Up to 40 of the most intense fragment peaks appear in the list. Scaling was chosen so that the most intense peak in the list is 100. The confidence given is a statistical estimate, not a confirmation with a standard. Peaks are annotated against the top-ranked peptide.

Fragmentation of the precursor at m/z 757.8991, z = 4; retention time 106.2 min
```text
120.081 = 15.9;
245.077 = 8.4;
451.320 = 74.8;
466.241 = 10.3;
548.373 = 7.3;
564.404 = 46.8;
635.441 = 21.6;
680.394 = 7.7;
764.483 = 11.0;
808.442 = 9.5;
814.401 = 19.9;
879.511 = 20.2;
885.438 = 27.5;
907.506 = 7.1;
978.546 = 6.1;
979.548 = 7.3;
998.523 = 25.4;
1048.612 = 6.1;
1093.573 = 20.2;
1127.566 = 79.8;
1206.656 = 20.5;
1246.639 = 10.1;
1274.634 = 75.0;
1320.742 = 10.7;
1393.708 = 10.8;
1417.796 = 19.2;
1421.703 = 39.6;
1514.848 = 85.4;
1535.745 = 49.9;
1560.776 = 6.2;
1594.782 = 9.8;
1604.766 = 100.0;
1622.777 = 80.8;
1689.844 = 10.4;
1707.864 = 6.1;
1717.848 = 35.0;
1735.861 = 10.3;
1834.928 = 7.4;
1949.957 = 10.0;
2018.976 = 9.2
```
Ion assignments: 451.320 is y1, 564.404 is y2, 635.441 is y3, 764.483 is y4, 879.511 is y5, 814.401 is b4, 885.438 is b5, 998.523 is b6, 1127.566 is b7, 1274.634 is b8, 1421.703 is b9, 1535.745 is b10, 1622.777 is b11, 1735.861 is b12, 1834.928 is b13, 1949.957 is b14, 1604.766 is b11-H2O, 1717.848 is b12-H2O, 2018.976 is b15-H2O, 1246.639 is a8, 1393.708 is a9, 1594.782 is a11, 1707.864 is a12, 245.077 is internal-DE, 120.081 is imm(F)
Interpretation: [TMTpro]-EQHDALEFFNSLVDSLDEALK[TMTpro]
P(correct): 0.99
Modified residues: a TMTpro tag on the N-terminus and a TMTpro tag on K21
Intensity explained: 77%
Backbone bonds with an ion: 16 of 20
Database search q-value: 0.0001
Organism: Rattus norvegicus

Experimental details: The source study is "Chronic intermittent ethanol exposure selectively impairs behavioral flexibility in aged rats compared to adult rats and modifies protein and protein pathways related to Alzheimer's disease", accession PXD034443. This one is from Rattus norvegicus. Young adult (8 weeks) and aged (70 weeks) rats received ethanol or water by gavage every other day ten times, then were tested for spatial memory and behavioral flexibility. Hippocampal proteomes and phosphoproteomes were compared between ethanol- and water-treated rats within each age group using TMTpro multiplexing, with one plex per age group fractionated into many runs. The sample: material: hippocampus; time: aged (70 weeks old at start); tmt mix: ethanol gavage and water gavage rats; fraction: 3. Proteolysis was carried out with trypsin. Data acquired on Q Exactive HF.